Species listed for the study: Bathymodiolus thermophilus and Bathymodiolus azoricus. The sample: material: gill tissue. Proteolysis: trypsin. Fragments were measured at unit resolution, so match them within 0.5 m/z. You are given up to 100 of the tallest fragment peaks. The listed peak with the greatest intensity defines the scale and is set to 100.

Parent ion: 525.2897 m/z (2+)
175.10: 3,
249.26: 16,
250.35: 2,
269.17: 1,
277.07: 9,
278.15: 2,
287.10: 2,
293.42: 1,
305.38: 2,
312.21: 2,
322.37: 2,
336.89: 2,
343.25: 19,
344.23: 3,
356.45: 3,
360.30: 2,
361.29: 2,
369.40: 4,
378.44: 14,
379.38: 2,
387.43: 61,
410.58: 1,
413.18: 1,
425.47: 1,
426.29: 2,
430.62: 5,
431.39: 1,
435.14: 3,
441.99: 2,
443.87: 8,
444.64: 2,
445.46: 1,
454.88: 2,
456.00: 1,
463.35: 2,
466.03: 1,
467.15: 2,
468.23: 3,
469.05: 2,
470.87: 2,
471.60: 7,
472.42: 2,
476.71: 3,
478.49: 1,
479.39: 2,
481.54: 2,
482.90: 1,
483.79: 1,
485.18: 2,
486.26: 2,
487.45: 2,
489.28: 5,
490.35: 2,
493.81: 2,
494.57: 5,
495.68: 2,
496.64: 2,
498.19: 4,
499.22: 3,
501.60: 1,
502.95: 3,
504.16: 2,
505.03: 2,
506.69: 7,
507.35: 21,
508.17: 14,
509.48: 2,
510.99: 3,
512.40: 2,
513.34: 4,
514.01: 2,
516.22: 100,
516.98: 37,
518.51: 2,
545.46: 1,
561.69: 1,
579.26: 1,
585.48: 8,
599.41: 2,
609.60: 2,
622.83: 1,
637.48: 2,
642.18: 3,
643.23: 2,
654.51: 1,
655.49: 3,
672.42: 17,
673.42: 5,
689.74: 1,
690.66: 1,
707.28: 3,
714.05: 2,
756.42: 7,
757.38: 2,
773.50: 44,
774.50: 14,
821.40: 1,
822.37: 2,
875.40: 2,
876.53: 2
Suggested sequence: YLTSNKPAR [very high]
Elemental formula: C46H76N14O14
Error: -1.6 ppm
Matched intensity: 56%
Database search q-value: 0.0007
Observed mass: 1048.565 Da
Order not fixed by the main ion series: Y1-L2, N5-K6, P7-A8
Assignments: 175.10 y1; 249.26 a2; 277.07 b2; 343.25 y3; 378.44 b3 or y7-H2O(2+); 387.43 y7(2+); 516.22 parent-H2O(2+); 585.48 y5; 655.49 y6-NH3; 672.42 y6; 673.42 y6 iso1; 756.42 y7-NH3; 757.38 y7-NH3 iso1; 773.50 y7; 774.50 y7 iso1; 875.40 b8